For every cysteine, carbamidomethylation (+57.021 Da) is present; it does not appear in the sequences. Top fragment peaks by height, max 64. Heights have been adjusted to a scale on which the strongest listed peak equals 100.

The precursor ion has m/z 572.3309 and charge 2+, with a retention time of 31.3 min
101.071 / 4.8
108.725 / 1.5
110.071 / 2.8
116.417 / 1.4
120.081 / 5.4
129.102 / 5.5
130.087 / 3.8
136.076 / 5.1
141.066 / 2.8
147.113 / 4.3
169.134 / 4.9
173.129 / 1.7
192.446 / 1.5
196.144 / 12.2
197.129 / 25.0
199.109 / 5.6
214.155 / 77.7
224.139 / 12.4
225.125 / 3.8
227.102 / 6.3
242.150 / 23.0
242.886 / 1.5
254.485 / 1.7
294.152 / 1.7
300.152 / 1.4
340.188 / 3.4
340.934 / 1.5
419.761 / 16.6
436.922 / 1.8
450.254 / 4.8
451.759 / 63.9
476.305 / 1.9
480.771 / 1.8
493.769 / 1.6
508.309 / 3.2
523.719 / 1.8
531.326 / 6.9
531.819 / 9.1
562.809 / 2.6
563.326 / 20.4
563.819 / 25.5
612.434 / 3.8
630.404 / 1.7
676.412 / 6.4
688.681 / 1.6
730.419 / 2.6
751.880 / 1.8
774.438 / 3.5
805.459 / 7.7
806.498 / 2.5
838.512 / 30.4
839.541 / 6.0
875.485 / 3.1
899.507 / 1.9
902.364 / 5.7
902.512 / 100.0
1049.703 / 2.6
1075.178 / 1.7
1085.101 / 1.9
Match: QLPELIRM(+15.99)K (confident)
Modifications: oxidation on M8; Chemical formula: C50H90N14O14S; Monoisotopic mass: 1142.6482 Da; Intensity explained: 76%; Bond coverage: 8 of 8; From protein: Thymidine phosphorylase (TYMP, P19971); Residues: 35-43; Protein's organism: Homo sapiens
Fragment ions: 902.512 y7, 214.155 a2, 451.759 y7²⁺, 838.512 y7-CH4SO, 563.819 prec-NH3²⁺, 242.150 b2, 563.326 y4, 419.761 y7-CH4SO²⁺, 224.139 b2-H2O, 805.459 y6, 676.412 y5, 227.102 int(PE), 199.109 int(PE-CO), 129.102 y1-H2O, 450.254 y3, 101.071 a1, 147.113 y1, 130.087 y1-NH3, 225.125 b2-NH3, 340.188 int(LPE), 508.309 y8²⁺, 476.305 y8-CH4SO²⁺, 294.152 y2

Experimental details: The biological source of the sample is Homo sapiens. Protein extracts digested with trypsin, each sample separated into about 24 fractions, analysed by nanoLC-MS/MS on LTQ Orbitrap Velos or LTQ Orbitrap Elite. Peptides were generated by digestion with trypsin. For these spectra the fragmentation method was HCD.